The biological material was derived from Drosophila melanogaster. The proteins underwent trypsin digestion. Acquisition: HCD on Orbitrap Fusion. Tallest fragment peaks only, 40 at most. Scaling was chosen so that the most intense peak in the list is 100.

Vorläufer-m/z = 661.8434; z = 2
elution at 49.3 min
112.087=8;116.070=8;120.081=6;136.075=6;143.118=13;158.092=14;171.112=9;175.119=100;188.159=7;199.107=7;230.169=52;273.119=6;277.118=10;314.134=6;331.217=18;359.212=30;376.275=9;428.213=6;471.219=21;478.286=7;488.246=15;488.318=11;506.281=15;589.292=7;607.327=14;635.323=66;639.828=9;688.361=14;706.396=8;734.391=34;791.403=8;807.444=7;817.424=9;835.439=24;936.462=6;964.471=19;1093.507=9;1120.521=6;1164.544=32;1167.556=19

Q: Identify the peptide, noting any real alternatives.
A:
#1 [+229.1629]-EFEVTPTDR (confidence 99%)

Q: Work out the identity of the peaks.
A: y1 = 175.12, y4 = 488.25, y5 = 589.29, y6 = 688.36, y8 = 964.47, b1 = 359.21, b2 = 506.28, b3 = 635.32, b4 = 734.39, b5 = 835.44, y1-NH3 = 158.09, y2-NH3 = 273.12, y4-NH3 = 471.22, b5-H2O = 817.42, a1 = 331.22, a2 = 478.29, a3 = 607.33, a4 = 706.40, a5 = 807.44, TP-CO internal = 171.11, TP internal = 199.11, FE internal = 277.12, PTD internal = 314.13, imm(R-NH3) = 112.09, imm(F) = 120.08, intact tag = 230.17

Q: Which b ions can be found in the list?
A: b1, b2, b3, b4 and b5.